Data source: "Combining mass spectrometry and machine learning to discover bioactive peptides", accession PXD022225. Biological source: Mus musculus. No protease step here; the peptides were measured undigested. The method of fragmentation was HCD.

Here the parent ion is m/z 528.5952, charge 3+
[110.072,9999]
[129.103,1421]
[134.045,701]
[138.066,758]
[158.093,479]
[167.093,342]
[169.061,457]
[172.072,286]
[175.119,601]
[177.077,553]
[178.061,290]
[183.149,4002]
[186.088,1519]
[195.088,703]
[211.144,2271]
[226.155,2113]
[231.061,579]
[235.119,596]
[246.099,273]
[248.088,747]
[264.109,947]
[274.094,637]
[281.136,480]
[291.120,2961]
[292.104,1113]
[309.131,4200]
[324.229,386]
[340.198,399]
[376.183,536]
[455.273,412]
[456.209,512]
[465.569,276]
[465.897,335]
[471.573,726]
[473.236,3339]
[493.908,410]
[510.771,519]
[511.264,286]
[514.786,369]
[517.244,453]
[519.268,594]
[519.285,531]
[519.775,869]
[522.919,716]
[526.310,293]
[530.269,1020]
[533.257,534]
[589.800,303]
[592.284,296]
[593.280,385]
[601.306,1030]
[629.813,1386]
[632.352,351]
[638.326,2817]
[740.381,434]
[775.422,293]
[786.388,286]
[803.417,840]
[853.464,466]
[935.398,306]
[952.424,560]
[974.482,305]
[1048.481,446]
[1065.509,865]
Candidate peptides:
1. NGHPILNNNHPKND (99%)
Mods: none
Elemental formula: C66H102N24O22
Theoretical neutral mass: 1582.7601 Da
Matched intensity: 73%
Backbone bonds with an ion: 10 of 13
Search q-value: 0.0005
From protein: Ceramide synthase 2 (Cers2, Q924Z4)
Protein positions: 367-380
Measured neutral mass: 1582.764 Da
Peaks accounted for:
134.045 y1 +D
248.088 y2 +N
376.183 y3 +K
473.236 y4 +P
952.424 y8
1065.509 y9 +L
533.257 y9++
589.800 y10++ +I
638.326 y11++ +P
471.573 y12+++ +H
172.072 b2 +NG
309.131 b3 +H
519.268 b5 +PI
632.352 b6 +L
974.482 b9 +NNN
231.061 y2-NH3
456.209 y4-NH3
592.284 y5-H2O
935.398 y8-NH3
1048.481 y9-NH3
629.813 y11-NH3++
291.120 b3-H2O
292.104 b3-NH3
281.136 a3
522.919 parent-NH3+++
167.093 internal GH-CO
183.149 internal PI-CO
195.088 internal GH
211.144 internal PI
226.155 internal PK
235.119 internal HP
324.229 internal PIL
340.198 internal PKN
110.072 imm H